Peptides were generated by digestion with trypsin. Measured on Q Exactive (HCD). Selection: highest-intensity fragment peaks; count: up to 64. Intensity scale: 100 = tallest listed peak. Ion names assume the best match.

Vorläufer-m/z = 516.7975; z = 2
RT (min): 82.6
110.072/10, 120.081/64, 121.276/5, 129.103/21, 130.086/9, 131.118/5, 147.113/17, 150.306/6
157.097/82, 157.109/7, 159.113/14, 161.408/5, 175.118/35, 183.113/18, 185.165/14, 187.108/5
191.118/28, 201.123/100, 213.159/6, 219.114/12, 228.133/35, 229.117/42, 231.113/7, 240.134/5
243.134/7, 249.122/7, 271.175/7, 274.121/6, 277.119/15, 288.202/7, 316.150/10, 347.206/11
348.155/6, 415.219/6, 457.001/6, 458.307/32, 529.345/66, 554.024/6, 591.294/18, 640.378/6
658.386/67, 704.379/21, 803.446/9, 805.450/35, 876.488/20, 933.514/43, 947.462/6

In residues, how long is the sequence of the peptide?
Its length is 10 residues.

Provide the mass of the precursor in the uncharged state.
(m/z − 1.00728) × 2 = 1031.580 Da.

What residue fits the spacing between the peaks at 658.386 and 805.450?
The residue matching the gap of 147.064 is phenylalanine (F), residue mass 147.068.

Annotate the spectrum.
120.081 F immonium; 129.103 a2; 157.097 b2; 157.109 y1-H2O; 175.118 y1; 191.118 int(AF-CO); 219.114 int(AF); 228.133 b3; 249.122 int(FE-CO); 271.175 y2-NH3; 277.119 int(FE); 288.202 y2; 348.155 int(AFE); 458.307 y4; 529.345 y5; 640.378 y6-H2O; 658.386 y6; 805.450 y7; 876.488 y8; 933.514 y9

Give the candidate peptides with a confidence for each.
VGAFEAGLLR, almost certain

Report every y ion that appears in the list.
y1, y2, y4, y5, y6, y7, y8 and y9.

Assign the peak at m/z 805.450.
The ion y7 gives the peak at m/z 805.450; it corresponds to the last 7 residues (FEAGLLR), charge 1+.